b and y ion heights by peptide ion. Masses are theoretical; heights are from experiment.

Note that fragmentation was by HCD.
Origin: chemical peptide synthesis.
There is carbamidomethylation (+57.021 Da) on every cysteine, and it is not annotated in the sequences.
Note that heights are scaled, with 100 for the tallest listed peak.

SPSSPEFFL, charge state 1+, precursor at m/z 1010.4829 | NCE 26
185.09: I = 5 b2
272.12: I = 3 b3
359.16: I = 10 b4
426.24: I = 7 y3
585.25: I = 23 b6
652.33: I = 100 y5
732.32: I = 43 b7
739.37: I = 17 y6
879.39: I = 41 b8
923.45: I = 6 y8

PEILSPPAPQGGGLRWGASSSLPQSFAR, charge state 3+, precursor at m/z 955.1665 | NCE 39
175.12: I = 32 y1
227.10: I = 100 b2
246.16: I = 3 y2
340.19: I = 37 b3
353.19: I = 3 y6++
393.22: I = 3 y3
480.26: I = 5 y4
705.37: I = 16 y6
775.40: I = 9 y14++
981.50: I = 4 y19++
992.52: I = 4 y9
1030.03: I = 14 y20++
1065.55: I = 5 y21++
1114.07: I = 15 y22++
1162.60: I = 39 y23++
1206.11: I = 13 y24++
1262.66: I = 10 y25++
1393.69: I = 4 y13

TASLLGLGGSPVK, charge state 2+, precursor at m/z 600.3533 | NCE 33
147.11: I = 52 y1
173.09: I = 37 b2
260.12: I = 17 b3
343.23: I = 29 y3
373.21: I = 13 b4
544.31: I = 39 y6
657.39: I = 19 y7
714.41: I = 100 y8
827.50: I = 59 y9
940.58: I = 12 y10
1027.61: I = 29 y11

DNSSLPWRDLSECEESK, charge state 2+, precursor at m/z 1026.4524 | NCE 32
147.11: I = 36 y1
230.08: I = 41 b2
234.14: I = 100 y2
317.11: I = 18 b3
363.19: I = 24 y3
404.14: I = 15 b4
492.23: I = 19 y4
517.23: I = 4 b5
652.26: I = 34 y5
768.34: I = 42 y12++
781.30: I = 11 y6
824.89: I = 8 y13++
868.34: I = 18 y7
911.92: I = 10 y15++
956.46: I = 14 b8
968.94: I = 35 y16++
981.42: I = 19 y8
1071.49: I = 27 b9
1096.45: I = 8 y9
1184.57: I = 17 b10
1252.55: I = 6 y10
1271.60: I = 10 b11
1400.64: I = 26 b12
1438.63: I = 6 y11
1535.68: I = 49 y12
1560.67: I = 8 b13
1648.76: I = 5 y13
1689.72: I = 14 b14
1735.80: I = 3 y14
1818.76: I = 17 b15
1905.79: I = 3 b16

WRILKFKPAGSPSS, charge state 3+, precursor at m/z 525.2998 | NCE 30
106.05: I = 15 y1
193.08: I = 2 y2
290.13: I = 12 y3
343.19: I = 2 b2
422.76: I = 2 b6++
456.27: I = 1 b3
486.81: I = 8 b7++
535.34: I = 1 b8++
569.36: I = 4 b4
570.86: I = 3 b9++
599.37: I = 6 b10++
602.28: I = 1 y7
616.36: I = 1 y12++
642.88: I = 100 b11++
691.41: I = 2 b12++
697.45: I = 4 b5
734.92: I = 25 b13++
844.52: I = 5 b6
972.61: I = 2 b7

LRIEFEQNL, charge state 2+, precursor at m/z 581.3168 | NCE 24
132.10: I = 13 y1
246.14: I = 37 y2
270.19: I = 10 b2
374.20: I = 9 y3
383.28: I = 5 b3
394.72: I = 8 b6++
458.75: I = 20 b7++
503.25: I = 3 y4
512.32: I = 32 b4
515.77: I = 33 b8++
524.77: I = 2 y8++
650.31: I = 3 y5
659.39: I = 37 b5
788.43: I = 68 b6
892.44: I = 3 y7
916.49: I = 100 b7
1030.53: I = 31 b8
1048.54: I = 3 y8

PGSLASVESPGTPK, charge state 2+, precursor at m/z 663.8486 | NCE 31
147.11: I = 53 y1
155.08: I = 52 b2
242.11: I = 76 b3
244.17: I = 100 y2
345.21: I = 10 y3
355.20: I = 39 b4
426.23: I = 31 b5
499.29: I = 45 y5
513.27: I = 21 b6
586.32: I = 32 y6
715.36: I = 40 y7
741.38: I = 11 b8
814.43: I = 28 y8
828.41: I = 14 b9
901.46: I = 81 y9
972.50: I = 72 y10
1083.53: I = 15 b12
1085.58: I = 20 y11
1172.62: I = 11 y12
1229.64: I = 26 y13

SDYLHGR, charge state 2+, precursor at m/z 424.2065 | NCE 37
175.12: I = 77 y1
203.07: I = 25 b2
232.14: I = 50 y2
241.65: I = 12 y4++
323.18: I = 2 y5++
366.13: I = 7 b3
369.20: I = 100 y3
482.28: I = 58 y4
645.35: I = 33 y5
760.37: I = 7 y6